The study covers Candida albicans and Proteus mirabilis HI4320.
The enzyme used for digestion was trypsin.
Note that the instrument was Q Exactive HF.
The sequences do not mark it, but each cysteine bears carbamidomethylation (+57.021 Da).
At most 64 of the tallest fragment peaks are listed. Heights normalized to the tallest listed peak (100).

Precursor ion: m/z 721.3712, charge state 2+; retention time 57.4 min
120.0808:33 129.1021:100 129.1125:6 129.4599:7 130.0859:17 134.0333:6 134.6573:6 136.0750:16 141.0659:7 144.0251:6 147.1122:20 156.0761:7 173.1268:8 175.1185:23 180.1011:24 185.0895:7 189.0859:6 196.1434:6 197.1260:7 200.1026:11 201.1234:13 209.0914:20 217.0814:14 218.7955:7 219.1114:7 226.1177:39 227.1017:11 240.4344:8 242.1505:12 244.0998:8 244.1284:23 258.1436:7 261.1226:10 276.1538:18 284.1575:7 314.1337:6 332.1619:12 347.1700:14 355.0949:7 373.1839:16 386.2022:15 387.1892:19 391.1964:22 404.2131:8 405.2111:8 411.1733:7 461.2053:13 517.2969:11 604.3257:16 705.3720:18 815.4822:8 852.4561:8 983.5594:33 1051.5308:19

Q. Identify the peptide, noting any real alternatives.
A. DKFAQFTSLQEK
Est. probability: 0.99
Lower-ranked matches: none close

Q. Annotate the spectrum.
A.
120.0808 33 imm(F)
129.1021 100 y(1)-H2O
129.1125 6 ?
129.4599 7 ?
130.0859 17 y(1)-NH3
134.0333 6 ?
134.6573 6 ?
136.0750 16 ?
141.0659 7 ?
144.0251 6 ?
147.1122 20 y(1)
156.0761 7 ?
173.1268 8 SL-CO internal
175.1185 23 ?
180.1011 24 ?
185.0895 7 ?
189.0859 6 TS internal
196.1434 6 ?
197.1260 7 ?
200.1026 11 AQ internal
201.1234 13 SL internal
209.0914 20 ?
217.0814 14 ?
218.7955 7 ?
219.1114 7 FA internal
226.1177 39 b(2)-H2O
227.1017 11 b(2)-NH3
240.4344 8 ?
242.1505 12 LQ internal
244.0998 8 ?
244.1284 23 b(2)
258.1436 7 y(2)-H2O
261.1226 10 ?
276.1538 18 y(2)
284.1575 7 ?
314.1337 6 ?
332.1619 12 ?
347.1700 14 FAQ internal
355.0949 7 ?
373.1839 16 b(3)-H2O
386.2022 15 y(3)-H2O
387.1892 19 y(3)-NH3
391.1964 22 b(3)
404.2131 8 y(3)
405.2111 8 ?
411.1733 7 ?
461.2053 13 ?
517.2969 11 y(4)
604.3257 16 y(5)
705.3720 18 y(6)
815.4822 8 ?
852.4561 8 ?
983.5594 33 ?
1051.5308 19 y(9)